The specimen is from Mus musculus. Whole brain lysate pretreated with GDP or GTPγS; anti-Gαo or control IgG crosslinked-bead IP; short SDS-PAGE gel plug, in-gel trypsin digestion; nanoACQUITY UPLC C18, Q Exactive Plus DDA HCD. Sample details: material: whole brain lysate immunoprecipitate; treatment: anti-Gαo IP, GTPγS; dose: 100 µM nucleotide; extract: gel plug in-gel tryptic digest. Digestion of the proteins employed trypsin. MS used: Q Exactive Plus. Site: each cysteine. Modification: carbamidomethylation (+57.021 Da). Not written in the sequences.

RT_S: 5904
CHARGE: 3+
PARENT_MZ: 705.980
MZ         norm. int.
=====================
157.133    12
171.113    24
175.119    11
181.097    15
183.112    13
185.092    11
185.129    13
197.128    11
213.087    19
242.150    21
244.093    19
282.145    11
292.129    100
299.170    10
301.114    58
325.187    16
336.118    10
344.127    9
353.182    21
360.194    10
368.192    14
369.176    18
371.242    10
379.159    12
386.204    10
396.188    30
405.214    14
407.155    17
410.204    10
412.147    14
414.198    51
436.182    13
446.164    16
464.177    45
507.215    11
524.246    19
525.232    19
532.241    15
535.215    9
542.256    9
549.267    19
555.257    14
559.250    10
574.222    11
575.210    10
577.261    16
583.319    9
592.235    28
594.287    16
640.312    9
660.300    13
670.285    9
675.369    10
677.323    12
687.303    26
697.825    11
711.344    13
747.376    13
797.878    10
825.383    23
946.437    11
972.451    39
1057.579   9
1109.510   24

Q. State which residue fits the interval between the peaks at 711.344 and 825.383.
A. The two peaks differ by 114.039; this matches asparagine (N), residue mass 114.043.

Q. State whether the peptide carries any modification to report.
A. No, none.

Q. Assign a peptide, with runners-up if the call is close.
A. ETMCTVDGLHFNSTYNAR
Posterior probability: 0.99
Other possibilities: none close

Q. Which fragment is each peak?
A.
- y1, 175.12
- b2-H2O, 213.09
- b3-H2O, 344.13
- y9^2, 555.26
- y11^2, 640.31
- y12^2, 697.83
- y6, 711.34
- y14^2, 797.88
- y7, 825.38
- y8, 972.45
- y9, 1109.51